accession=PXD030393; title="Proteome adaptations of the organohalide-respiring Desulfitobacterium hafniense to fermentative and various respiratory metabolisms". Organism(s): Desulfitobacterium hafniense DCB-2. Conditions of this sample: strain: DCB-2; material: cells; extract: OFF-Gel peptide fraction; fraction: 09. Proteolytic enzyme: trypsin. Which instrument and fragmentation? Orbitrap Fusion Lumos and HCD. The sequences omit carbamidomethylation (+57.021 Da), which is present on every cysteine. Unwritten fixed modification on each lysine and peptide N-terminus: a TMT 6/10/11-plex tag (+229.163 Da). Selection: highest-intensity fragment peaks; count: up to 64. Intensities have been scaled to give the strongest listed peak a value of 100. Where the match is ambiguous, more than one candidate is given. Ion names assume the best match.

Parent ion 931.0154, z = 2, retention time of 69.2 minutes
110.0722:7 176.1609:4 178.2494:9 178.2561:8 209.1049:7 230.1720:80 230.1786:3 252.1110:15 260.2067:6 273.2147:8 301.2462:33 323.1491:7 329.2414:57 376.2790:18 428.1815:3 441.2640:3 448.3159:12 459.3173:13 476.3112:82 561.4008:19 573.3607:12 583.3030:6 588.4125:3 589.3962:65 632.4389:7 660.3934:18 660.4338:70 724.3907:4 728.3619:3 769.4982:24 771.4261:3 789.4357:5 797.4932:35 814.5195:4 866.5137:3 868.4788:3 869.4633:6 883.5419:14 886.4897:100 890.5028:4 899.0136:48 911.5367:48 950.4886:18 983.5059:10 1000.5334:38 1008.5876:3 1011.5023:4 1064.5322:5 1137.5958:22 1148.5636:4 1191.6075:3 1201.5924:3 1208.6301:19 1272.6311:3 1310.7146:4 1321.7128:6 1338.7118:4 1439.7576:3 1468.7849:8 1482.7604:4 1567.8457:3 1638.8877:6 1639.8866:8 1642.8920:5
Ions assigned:
376.28 → y1 +K
724.39 → y4 +SNM(ox)
950.49 → y6 +PE
1064.53 → y7 +N
1201.59 → y8 +H
1272.63 → y9 +A
329.24 → b1 +V
476.31 → b2 +F
589.40 → b3 +I
660.43 → b4 +A
797.49 → b5 +H
911.54 → b6 +N
1008.59 → b7 +P
1338.71 → b10 +ESN
459.32 → y2-CH4SO
573.36 → y3-CH4SO
660.39 → y4-CH4SO
789.44 → y5-CH4SO
886.49 → y6-CH4SO
1000.53 → y7-CH4SO
1137.60 → y8-CH4SO
1208.63 → y9-CH4SO
1321.71 → y10-CH4SO
1468.78 → y11-CH4SO
301.25 → a1
448.32 → a2
561.40 → a3
632.44 → a4
769.50 → a5
883.54 → a6
1310.71 → a10
899.01 → parent-CH4SO²⁺
209.10 → int(AH)
252.11 → int(HN)
323.15 → int(AHN)
428.18 → int(NPES)
110.07 → immonium H
230.17 → tag ion
ID: VFIAHNPESNM(ox)K - 99%
PTMs: oxidation on M11; Elemental formula: C77[13C]8H135N19[15N]2O23S; Monoisotopic mass: 1859.9969 Da; Cleavages seen: 10 of 11; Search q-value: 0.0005; Neutral mass: 1860.016 Da; Residues the ladder does not order: S9-N10